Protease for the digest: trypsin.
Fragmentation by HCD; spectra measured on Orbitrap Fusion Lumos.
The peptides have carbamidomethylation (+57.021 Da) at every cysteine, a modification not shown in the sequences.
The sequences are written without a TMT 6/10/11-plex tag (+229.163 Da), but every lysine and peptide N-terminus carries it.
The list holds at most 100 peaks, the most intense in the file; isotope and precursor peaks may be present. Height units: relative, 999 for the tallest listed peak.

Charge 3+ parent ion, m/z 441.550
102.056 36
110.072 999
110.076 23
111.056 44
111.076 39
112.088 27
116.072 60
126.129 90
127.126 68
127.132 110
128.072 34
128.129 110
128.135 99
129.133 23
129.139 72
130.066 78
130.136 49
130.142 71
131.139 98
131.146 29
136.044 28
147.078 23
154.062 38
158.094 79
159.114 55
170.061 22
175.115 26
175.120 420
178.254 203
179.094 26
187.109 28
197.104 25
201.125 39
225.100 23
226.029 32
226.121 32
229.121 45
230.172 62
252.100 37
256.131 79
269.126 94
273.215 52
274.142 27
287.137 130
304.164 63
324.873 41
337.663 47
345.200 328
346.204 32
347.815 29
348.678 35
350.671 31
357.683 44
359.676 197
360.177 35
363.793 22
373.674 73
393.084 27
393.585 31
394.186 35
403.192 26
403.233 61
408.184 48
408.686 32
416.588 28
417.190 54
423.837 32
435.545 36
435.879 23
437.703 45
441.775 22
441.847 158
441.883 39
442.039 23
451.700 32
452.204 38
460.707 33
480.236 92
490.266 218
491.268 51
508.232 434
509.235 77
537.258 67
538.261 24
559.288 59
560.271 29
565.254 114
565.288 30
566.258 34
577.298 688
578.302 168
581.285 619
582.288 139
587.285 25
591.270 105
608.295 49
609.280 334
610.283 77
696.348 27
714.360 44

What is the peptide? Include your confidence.
DM[Dioxidation]THSSVER
Probability: 90%

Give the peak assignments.
110.072	immonium H
577.298	y5
581.285	a3
508.232	b2
175.120	y1
609.280	b3
345.200	b1
490.266	y4
578.302	y5 iso1
582.288	a3 iso1
287.137	y2-NH3
127.132	reporter
128.129	reporter
591.270	b3-H2O
128.135	reporter
131.139	reporter
480.236	a2
126.129	reporter
256.131	int. SSV-H2O
158.094	y1-NH3
509.235	b2 iso1
610.283	b3 iso1
373.674	b4 2+
129.139	reporter
130.142	reporter
127.126	reporter
304.164	y2
230.172	intact tag
403.233	y3
559.288	y5-H2O
159.114	int. SV-CO
417.190	b5 2+
491.268	y4 iso1
130.136	reporter
408.184	b5-H2O 2+
229.121	int. VE
714.360	y6
357.683	y6 2+
201.125	int. VE-CO
111.076	immonium H iso1
435.545	parent-H2O 3+
102.056	immonium E
348.678	y6-H2O 2+
460.707	b6 2+
451.700	b6-H2O 2+
346.204	b1 iso1
408.686	b5-H2O 2+ iso1
560.271	y5-NH3
131.146	reporter
187.109	int. SV
112.088	immonium R-NH3
696.348	y6-H2O
274.142	int. SSV
197.104	int. HS-CO
435.879	parent-H2O 3+ iso1
225.100	int. HS
129.133	reporter

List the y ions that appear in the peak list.
y1, y2, y3, y4, y5 and y6.